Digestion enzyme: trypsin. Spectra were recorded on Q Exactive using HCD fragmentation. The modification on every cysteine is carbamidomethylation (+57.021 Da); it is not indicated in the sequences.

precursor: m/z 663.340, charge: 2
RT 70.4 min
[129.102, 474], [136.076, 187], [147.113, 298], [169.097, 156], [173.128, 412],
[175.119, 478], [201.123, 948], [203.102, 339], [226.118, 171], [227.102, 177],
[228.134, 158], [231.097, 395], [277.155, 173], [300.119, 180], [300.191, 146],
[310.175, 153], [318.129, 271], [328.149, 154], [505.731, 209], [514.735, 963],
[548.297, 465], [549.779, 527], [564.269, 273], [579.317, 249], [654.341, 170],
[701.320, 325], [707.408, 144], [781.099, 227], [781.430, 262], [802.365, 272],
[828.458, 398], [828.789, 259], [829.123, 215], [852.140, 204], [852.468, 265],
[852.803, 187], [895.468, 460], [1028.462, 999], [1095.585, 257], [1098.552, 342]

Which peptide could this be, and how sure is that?
TESLGMKPTAYK (confidence 99%)

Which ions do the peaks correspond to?
- 129.102: y1-H2O
- 136.076: imm. Y
- 147.113: y1
- 203.102: a2
- 231.097: b2
- 300.119: b3-H2O
- 310.175: y2
- 318.129: b3
- 548.297: y10++
- 579.317: y5
- 654.341: precursor-H2O++
- 707.408: y6
- 895.468: y8
- 1095.585: y10

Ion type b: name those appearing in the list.
b2 and b3.

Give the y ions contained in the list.
y1, y2, y5, y6, y8 and y10.

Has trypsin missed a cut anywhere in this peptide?
There are none.

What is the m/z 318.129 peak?
m/z 318.129 is due to b3, that is, the first 3 residues (TES), charge 1+.